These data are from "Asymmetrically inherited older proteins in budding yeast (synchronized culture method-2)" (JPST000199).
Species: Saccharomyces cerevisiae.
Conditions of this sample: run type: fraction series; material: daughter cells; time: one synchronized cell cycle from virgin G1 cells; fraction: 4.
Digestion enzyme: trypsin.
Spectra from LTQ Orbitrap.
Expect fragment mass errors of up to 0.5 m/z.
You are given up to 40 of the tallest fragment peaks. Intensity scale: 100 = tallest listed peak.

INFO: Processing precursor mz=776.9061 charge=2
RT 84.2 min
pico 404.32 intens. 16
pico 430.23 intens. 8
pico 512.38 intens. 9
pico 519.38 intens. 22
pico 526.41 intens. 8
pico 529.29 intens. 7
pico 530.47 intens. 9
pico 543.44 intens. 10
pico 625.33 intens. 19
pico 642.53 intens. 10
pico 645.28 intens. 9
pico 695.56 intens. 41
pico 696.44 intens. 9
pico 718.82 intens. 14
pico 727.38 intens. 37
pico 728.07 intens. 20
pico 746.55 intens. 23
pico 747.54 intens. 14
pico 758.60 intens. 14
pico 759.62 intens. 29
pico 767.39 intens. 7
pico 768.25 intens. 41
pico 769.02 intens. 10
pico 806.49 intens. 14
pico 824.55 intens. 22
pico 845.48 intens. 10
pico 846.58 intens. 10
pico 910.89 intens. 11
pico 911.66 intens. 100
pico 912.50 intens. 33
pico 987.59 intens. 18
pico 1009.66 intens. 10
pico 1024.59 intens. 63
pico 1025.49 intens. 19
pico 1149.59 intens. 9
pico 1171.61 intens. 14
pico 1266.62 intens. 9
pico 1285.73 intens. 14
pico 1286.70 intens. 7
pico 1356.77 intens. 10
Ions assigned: y6 695.56, y7 824.55, y8 911.66, y9 1024.59, y10 1171.61, y11 1285.73, y12 1356.77, y13++ 727.38, b5 529.29, b6 642.53, y7-H2O 806.49, b5-NH3 512.38, b6-NH3 625.33, prec-H2O++ 768.25, y6 13C 696.44, y8 13C 912.50, y9 13C 1025.49, y11 13C 1286.70
Putative IDs:
1. VPANFISEGLDQTR(+6) 0.99
Molecular formula: C61[13C]6H107N19O23; Precursor error: -0.8 ppm; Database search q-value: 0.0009; Species: Saccharomyces cerevisiae; Precursor neutral mass: 1551.798 Da